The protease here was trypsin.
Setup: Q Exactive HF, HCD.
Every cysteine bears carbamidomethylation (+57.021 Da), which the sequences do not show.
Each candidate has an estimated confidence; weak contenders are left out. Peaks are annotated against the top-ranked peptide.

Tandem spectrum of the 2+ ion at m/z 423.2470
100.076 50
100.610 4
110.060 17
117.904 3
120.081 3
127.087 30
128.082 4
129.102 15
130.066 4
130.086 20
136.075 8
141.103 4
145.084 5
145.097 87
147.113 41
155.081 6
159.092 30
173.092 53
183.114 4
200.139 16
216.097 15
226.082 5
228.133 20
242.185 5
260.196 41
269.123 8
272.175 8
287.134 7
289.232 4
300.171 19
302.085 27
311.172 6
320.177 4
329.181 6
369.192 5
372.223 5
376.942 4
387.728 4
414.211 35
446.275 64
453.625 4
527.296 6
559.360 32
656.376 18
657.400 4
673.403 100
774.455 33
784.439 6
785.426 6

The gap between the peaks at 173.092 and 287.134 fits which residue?
Delta = 114.042; match: asparagine (N) (residue mass 114.043).

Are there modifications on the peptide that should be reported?
No, nothing to report.

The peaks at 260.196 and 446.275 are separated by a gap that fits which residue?
Difference 186.079, in line with tryptophan (W) (residue mass 186.079).

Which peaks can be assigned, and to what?
y1-18 = 129.102; y1-17 = 130.086; a2 = 145.097; y1 = 147.113; b2-18 = 155.081; W immonium = 159.092; b2 = 173.092; NI-28 internal = 200.139; TN internal = 216.097; NI internal = 228.133; y2-18 = 242.185; y2 = 260.196; b3-18 = 269.123; IW-28 internal = 272.175; b3 = 287.134; IW internal = 300.171; TNI-18 internal = 311.172; TNI internal = 329.181; y6^2 = 387.728; NIW internal = 414.211; y3 = 446.275; NIWL internal = 527.296; y4 = 559.360; y5-17 = 656.376; y5 = 673.403; y6 = 774.455

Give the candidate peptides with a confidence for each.
ATNIWLK, 0.99

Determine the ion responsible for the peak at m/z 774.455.
The ion y6 gives the peak at m/z 774.455; it corresponds to the last 6 residues (TNIWLK), charge 1+.